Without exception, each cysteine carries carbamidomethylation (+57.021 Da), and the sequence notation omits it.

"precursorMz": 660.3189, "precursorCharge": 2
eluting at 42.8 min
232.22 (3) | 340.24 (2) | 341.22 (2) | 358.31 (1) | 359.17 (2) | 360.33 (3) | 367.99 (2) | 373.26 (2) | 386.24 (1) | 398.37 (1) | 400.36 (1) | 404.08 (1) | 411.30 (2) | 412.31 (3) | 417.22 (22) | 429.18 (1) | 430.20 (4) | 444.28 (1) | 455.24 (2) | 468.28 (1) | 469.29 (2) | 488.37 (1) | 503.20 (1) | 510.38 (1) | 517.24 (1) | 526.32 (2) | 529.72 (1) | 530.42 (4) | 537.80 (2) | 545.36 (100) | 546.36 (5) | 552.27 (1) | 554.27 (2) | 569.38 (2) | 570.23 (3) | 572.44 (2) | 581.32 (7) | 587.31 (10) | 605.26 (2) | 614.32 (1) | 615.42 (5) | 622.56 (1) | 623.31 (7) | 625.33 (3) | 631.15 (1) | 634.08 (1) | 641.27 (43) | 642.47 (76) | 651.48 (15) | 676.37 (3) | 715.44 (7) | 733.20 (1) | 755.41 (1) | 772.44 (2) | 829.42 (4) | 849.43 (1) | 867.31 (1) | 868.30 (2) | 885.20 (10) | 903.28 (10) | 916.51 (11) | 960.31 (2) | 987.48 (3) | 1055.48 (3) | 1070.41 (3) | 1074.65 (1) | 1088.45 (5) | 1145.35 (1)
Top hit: SASSASNAGGIGQGR 99%
Mods: none; Explained intensity: 25%; Protein match: Spider silk-constituting element SpiCE-NMi1 (SpiCE-NMi1, A0A8X6WI55); Measured neutral mass: 1318.623 Da; Peptide ends: one end was not made by the enzyme
Fragment assignments:
- y2, 232.22
- y3, 360.33
- y4, 417.22
- y5, 530.42
- y12(2+), 537.80
- y6-NH3, 570.23
- y13(2+), 581.32
- y6, 587.31
- b7, 605.26
- prec-H2O(2+), 651.48
- b8, 676.37
- y9, 829.42
- b11, 903.28
- y10, 916.51
- y11, 987.48
- b13-H2O, 1070.41
- b13, 1088.45

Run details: The biological source of the sample is Trichonephila clavipes. The sample: material: dragline silk. The digestion used trypsin. Instrument: LTQ Orbitrap. Fragment tolerance: 0.5 m/z.